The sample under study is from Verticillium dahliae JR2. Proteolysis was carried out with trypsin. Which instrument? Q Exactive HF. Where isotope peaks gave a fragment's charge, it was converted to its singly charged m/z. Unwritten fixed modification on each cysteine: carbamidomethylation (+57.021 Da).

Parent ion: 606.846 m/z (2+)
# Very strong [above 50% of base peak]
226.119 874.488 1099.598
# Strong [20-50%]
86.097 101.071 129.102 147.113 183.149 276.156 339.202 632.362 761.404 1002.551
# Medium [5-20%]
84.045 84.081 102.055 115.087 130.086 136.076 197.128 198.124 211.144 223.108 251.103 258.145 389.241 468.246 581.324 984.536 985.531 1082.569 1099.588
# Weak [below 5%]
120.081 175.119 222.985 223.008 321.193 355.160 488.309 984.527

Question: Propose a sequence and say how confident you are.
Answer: LPQLEGSVLEK, very strong, 99%

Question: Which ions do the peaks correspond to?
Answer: 84.045 immonium E-H2O, 84.081 immonium K-NH3, 86.097 immonium L/I, 101.071 immonium Q, 102.055 immonium E, 129.102 y1-H2O, 130.086 y1-NH3, 147.113 y1, 183.149 a2, 198.124 internal PQ-CO, 211.144 b2, 226.119 internal PQ, 258.145 y2-H2O, 276.156 y2, 321.193 b3-H2O, 339.202 b3, 389.241 y3, 468.246 internal PQLE, 488.309 y4, 581.324 b5, 632.362 y6, 761.404 y7, 874.488 y8, 984.536 y9-H2O, 1002.551 y9, 1082.569 y10-NH3, 1099.598 y10

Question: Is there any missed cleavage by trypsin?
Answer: No missed sites.

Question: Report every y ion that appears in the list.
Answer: y1, y2, y3, y4, y6, y7, y8, y9 and y10.

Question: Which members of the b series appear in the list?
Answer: b2, b3 and b5.